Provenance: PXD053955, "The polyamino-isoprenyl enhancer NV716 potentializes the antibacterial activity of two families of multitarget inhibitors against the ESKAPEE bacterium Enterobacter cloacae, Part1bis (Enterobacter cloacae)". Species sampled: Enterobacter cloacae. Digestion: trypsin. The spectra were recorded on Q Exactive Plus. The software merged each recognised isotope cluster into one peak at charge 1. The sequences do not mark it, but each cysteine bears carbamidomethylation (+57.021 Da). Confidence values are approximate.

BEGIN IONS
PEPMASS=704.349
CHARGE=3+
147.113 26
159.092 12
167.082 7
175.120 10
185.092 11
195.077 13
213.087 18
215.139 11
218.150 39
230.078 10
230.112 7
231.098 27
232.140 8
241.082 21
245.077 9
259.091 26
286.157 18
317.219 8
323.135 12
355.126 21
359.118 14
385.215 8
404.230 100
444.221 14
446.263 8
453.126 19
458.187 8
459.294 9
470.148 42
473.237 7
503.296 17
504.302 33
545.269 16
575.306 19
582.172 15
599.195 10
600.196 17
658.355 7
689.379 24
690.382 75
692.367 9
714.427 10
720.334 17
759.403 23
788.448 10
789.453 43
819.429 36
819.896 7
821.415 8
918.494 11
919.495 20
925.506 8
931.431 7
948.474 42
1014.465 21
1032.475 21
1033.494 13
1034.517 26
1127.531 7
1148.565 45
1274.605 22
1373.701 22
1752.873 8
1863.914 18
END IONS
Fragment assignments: y1 (147.113), b2-H2O (213.087), y2 (218.150), b2 (231.098), y3 (317.219), y4 (446.263), y5 (575.306), b6-H2O (720.334), y7 (819.429), b8-H2O (931.431), y8 (948.474), b9-H2O (1032.475), b11-H2O (1274.605), y12 (1373.701), y15 (1752.873), y16-NH3 (1863.914)
Ranked matches:
* ETQELHPNTLELMEEVAK - 99%
PTMs: none | Bonds covered: 10 of 17 | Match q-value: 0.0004 | Protein: Isoleucine--tRNA ligase (ileS, A0A7H8U9I7)